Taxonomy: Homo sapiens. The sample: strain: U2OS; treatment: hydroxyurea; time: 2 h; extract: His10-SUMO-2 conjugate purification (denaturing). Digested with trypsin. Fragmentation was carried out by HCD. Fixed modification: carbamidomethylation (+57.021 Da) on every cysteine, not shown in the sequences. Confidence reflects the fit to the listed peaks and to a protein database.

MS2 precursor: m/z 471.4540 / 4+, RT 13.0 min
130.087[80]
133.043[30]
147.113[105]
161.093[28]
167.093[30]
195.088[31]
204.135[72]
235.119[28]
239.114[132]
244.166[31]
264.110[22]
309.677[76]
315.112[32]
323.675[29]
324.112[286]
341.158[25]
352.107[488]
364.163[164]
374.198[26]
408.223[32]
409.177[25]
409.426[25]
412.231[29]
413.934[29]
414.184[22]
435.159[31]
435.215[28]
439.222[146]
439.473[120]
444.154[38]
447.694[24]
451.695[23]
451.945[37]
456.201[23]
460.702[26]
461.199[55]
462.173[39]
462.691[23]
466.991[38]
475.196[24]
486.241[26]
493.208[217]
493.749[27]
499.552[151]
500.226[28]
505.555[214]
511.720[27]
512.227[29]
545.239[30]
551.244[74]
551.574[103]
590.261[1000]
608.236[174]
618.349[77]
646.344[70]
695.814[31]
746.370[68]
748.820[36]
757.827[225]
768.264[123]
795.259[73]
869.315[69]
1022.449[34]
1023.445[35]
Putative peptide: [Carbamyl]-STHPGRTPHTCDECGK
ID confidence: very high
Modifications: carbamylation on the N-terminus | Elemental formula: C73H115N27O28S2 | Backbone bonds with an ion: 10 of 15 | Protein: Zinc finger protein 62 homolog (ZFP62, Q8NB50) | Location: 693-708 | Species: Homo sapiens | Neutral mass: 1881.787 Da | Order not shown by the fragments: S1-T2, P4-P8
Peak identities: 147.113 = y1, 204.135 = y2, 364.163 = y3, 493.208 = y4, 608.236 = y5, 768.264 = y6, 869.315 = y7, 435.159 = y7++, 757.827 = y13++, 505.555 = y13+++, 551.244 = y14+++, 439.222 = b8++, 130.087 = y1-NH3, 475.196 = y4-H2O, 748.820 = y13-H2O++, 341.158 = a3, 412.231 = int PGRT, 646.344 = int PGRTPH, 133.043 = imm. C(cam), 551.574 = y14+++ iso1